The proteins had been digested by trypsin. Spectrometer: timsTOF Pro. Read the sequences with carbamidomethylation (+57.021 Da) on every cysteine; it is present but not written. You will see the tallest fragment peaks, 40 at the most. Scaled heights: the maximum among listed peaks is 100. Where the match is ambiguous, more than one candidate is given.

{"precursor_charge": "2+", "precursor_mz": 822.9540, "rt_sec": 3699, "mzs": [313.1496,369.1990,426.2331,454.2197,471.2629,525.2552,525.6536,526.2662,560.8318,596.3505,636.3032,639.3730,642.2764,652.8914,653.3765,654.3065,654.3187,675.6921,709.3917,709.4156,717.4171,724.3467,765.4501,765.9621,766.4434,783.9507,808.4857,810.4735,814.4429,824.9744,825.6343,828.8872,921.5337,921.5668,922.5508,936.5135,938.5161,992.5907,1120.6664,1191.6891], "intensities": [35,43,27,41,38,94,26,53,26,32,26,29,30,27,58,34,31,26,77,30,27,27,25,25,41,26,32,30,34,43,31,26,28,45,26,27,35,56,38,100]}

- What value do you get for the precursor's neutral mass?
  Using (m/z − 1.00728) × 2, the mass is 1643.893 Da.

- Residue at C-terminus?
  R (arginine).

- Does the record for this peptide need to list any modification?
  Modifications to report: none.

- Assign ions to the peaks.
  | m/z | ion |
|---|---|
| 369.1990 | y3 +GHR |
| 709.4156 | y6 +VQL |
| 808.4857 | y7 +V |
| 921.5668 | y8 +L |
| 992.5907 | y9 +A |
| 1120.6664 | y10 +Q |
| 560.8318 | y10^2+ |
| 1191.6891 | y11 +A |
| 596.3505 | y11^2+ |
| 652.8914 | y12^2+ +L |
| 765.4501 | y15^2+ +PGA |
| 936.5135 | b10 |
| 636.3032 | b7-17 |
| 814.4429 | prec-17^2+ |

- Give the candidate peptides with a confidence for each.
  DPGALAQALVVQLGHR (0.99)

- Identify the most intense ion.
  m/z 1191.6891, ion y11, the last 11 residues (AQALVVQLGHR), charge 1+.

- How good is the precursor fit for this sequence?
  Since the calculated m/z is 822.9626, the error works out to -10.5 ppm.